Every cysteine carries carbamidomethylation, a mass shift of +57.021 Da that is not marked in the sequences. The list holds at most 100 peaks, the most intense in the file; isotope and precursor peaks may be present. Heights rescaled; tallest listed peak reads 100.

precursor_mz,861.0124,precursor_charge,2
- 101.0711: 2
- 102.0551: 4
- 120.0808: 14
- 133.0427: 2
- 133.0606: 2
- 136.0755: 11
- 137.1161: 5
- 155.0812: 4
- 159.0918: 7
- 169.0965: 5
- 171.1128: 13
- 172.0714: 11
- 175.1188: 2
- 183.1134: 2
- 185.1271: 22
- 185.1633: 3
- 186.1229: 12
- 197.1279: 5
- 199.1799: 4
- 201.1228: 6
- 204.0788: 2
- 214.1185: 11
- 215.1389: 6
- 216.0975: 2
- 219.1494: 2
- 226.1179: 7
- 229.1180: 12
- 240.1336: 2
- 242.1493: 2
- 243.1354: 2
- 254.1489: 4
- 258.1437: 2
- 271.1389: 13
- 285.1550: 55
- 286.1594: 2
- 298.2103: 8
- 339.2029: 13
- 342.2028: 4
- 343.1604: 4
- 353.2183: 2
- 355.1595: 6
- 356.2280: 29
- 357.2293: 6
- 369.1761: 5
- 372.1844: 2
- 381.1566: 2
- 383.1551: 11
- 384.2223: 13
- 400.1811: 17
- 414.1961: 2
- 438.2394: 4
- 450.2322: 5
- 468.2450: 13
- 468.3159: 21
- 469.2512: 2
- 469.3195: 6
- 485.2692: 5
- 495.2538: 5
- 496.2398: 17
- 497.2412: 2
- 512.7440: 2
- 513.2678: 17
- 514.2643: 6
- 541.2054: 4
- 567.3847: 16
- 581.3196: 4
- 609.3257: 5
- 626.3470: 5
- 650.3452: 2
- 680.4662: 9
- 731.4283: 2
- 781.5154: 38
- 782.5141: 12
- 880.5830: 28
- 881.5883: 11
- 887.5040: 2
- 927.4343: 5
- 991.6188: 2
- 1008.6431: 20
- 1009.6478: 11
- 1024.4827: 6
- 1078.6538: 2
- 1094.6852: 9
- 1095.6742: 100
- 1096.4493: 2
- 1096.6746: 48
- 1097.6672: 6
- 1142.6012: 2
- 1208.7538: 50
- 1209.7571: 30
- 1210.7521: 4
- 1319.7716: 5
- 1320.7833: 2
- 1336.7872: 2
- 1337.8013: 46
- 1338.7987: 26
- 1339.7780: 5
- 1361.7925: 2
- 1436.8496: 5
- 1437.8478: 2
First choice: IGNVEISQVTIVGIIR(+10.01) - 99%
Modifications: a heavy SILAC label on R16
Mass error: -1.2 ppm
Share of listed intensity explained: 78%
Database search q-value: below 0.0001
Assigned peaks:
1095.6742 → y10
285.1550 → b3
1208.7538 → y11
1096.6746 → y10+i
1337.8013 → y12
781.5154 → y7
1209.7571 → y11+i
356.2280 → a4
880.5830 → y8
1338.7987 → y12+i
185.1271 → y1
468.3159 → y4
1008.6431 → y9
513.2678 → b5
496.2398 → b5-NH3
400.1811 → int(GNVE)
567.3847 → y5
171.1128 → b2
271.1389 → int(GNV)
384.2223 → b4
186.1229 → int(NV-CO)
782.5141 → y7+i
229.1180 → int(VE)
172.0714 → int(GN)
1009.6478 → y9+i
881.5883 → y8+i
214.1185 → int(NV)
680.4662 → y6
298.2103 → y2
201.1228 → int(IS)
357.2293 → a4+i
469.3195 → y4+i
215.1389 → int(TI)
197.1279 → int(TI-H2O)
609.3257 → b6-NH3
485.2692 → a5
495.2538 → b5-H2O
626.3470 → b6
1210.7521 → y11+2i
102.0551 → imm E
343.1604 → int(NVE)
342.2028 → int(VEI)
216.0975 → int(SQ)
101.0711 → imm Q
1078.6538 → y10-NH3
286.1594 → b3+i
991.6188 → y9-NH3
243.1354 → int(EI)
497.2412 → b5-NH3+i
183.1134 → int(IS-H2O)

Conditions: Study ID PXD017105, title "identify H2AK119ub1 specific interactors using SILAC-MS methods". The analysed material came from Homo sapiens. The sample: strain: HEK293T; material: nuclear extract pull-down; extract: mononucleosome pull-down, in-gel digest; bait: H2AK119ub1 mononucleosome and unmodified H2A mononucleosome mixed. The digest was prepared with trypsin. Mass spectrometer Q Exactive, fragmentation HCD.